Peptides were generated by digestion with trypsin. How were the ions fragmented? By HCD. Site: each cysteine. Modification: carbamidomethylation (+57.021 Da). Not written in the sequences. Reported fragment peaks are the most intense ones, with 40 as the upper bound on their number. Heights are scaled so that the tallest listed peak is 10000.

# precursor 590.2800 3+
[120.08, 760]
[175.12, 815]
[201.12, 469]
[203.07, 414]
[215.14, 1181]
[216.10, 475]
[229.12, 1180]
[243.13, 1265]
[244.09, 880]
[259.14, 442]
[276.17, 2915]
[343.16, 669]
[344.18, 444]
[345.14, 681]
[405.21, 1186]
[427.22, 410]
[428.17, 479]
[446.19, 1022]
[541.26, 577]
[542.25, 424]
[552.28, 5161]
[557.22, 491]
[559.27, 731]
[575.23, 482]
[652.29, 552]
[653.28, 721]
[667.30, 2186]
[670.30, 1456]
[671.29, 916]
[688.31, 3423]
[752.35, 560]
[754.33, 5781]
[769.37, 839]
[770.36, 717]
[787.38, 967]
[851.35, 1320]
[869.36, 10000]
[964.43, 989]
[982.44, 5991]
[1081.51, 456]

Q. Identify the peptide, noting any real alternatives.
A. LETTNEVIDSDFETR (very strong, 99%)

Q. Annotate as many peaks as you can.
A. 120.08 (imm. F), 175.12 (y1+), 201.12 (int(EV-CO)), 203.07 (int(DS)), 215.14 (a2+), 216.10 (int(TN)), 229.12 (int(EV)), 243.13 (b2+), 244.09 (int(NE)), 259.14 (y2-NH3+), 276.17 (y2+), 343.16 (int(NEV)), 344.18 (b3+), 345.14 (int(TNE)), 405.21 (y3+), 446.19 (int(ETTN)), 541.26 (y9++), 542.25 (b5-NH3+), 552.28 (y4+), 559.27 (b5+), 667.30 (y5+), 670.30 (b6-H2O+), 688.31 (b6+), 754.33 (y6+), 769.37 (b7-H2O+), 770.36 (b7-NH3+), 787.38 (b7+), 851.35 (y7-H2O+), 869.36 (y7+), 964.43 (y8-H2O+), 982.44 (y8+), 1081.51 (y9+)

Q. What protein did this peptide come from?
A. C-type lectin domain family 18 member A (CLEC18A, A5D8T8), residues 353 to 367; the same sequence is also encoded elsewhere (other genes: 2).

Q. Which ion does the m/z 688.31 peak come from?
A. m/z 688.31 is assigned as b6+, that is, the first 6 residues (LETTNE), charge 1+.

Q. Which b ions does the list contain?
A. b2, b3, b5, b6 and b7.

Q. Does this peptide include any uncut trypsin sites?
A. No missed cleavages.